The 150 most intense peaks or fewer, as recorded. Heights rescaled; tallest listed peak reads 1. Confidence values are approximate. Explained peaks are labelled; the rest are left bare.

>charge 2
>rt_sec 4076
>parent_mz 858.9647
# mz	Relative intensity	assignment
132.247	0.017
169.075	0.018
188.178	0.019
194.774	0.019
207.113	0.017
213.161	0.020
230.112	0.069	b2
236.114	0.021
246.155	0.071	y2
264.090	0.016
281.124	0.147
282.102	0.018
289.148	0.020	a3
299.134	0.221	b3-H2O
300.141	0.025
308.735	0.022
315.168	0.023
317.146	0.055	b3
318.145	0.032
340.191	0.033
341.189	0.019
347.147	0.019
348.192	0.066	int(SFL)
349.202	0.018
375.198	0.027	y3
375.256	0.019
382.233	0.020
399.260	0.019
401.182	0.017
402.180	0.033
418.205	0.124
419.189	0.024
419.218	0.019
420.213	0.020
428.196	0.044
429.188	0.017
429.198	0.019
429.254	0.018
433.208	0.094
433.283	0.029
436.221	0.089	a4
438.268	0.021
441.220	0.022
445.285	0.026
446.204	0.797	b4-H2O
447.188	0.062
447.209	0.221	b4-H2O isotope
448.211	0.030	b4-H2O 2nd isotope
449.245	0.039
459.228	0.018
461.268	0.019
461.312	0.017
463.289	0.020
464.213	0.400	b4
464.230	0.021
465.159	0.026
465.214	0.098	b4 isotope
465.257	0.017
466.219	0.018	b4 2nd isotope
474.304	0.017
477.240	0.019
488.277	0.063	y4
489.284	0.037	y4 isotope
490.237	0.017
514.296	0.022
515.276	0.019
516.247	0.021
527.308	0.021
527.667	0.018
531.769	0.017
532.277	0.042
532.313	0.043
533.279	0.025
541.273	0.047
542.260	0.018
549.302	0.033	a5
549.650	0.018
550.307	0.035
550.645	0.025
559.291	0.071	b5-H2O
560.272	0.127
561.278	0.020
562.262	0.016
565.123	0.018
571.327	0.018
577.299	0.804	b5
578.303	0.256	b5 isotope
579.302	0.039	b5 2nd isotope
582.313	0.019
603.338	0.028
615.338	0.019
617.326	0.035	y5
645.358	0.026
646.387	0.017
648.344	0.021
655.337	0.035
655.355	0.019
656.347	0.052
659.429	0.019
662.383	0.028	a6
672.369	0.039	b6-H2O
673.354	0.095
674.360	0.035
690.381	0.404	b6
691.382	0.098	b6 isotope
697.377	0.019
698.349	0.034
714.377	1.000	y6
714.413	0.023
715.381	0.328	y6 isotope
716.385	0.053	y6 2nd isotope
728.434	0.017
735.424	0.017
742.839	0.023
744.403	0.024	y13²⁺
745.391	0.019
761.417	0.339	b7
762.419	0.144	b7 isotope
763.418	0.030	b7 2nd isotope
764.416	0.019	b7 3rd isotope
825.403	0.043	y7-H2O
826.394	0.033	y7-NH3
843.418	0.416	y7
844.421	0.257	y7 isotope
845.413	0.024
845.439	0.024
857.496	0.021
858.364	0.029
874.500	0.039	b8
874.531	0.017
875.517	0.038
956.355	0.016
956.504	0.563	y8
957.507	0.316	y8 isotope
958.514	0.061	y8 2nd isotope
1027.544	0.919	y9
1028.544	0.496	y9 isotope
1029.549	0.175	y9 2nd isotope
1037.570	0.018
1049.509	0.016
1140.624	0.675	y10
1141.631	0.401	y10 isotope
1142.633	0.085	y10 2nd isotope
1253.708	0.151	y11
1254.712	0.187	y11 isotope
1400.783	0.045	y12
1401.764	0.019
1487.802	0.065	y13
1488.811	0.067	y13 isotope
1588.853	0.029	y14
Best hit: [Carbamidomethyl]-ATSFLLALEPELEAR (leaning, 80%); anything else (doubtful, 20%)
Observed mass: 1715.915 Da

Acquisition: The biological source of the sample is Homo sapiens. Sample conditions: strain: FreeStyle 293-F; material: cells; treatment: vehicle (DMSO); time: 10 min. For digestion, trypsin was used.